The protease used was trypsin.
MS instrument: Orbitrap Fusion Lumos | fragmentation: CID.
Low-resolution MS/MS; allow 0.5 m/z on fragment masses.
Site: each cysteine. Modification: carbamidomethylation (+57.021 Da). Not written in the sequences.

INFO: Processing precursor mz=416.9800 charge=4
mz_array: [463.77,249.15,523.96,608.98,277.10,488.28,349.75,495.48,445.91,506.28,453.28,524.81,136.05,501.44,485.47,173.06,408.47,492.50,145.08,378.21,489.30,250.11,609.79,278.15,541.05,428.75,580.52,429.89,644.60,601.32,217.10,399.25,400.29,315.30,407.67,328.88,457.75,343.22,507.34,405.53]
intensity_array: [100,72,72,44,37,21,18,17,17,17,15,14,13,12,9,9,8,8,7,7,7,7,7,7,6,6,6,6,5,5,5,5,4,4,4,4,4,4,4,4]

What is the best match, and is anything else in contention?
YLTAGIGVHHAGMLPK (0.99)

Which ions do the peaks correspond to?
136.05 is immonium Y | 249.15 is a2 | 277.10 is b2 | 349.75 is y10(3+) | 378.21 is b3 | 445.91 is y8(2+) | 463.77 is y14(3+) | 488.28 is y4 | 489.30 is y4 13C | 495.48 is y9(2+) | 501.44 is y15(3+) | 506.28 is b5 | 507.34 is b5 13C | 523.96 is y10(2+) | 601.32 is b6-18 | 608.98 is y12(2+) | 644.60 is y13(2+)

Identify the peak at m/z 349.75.
The ion observed at m/z 349.75 is y10(3+). It represents the last 10 residues (GVHHAGMLPK), charge 3+.

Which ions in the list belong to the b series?
b2, b3 and b5.

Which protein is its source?
Ski2-type helicase (H641_04114, U1FBW7), residues 311 to 326; it is shared, with other genes numbering 2.

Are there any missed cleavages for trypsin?
No missed sites.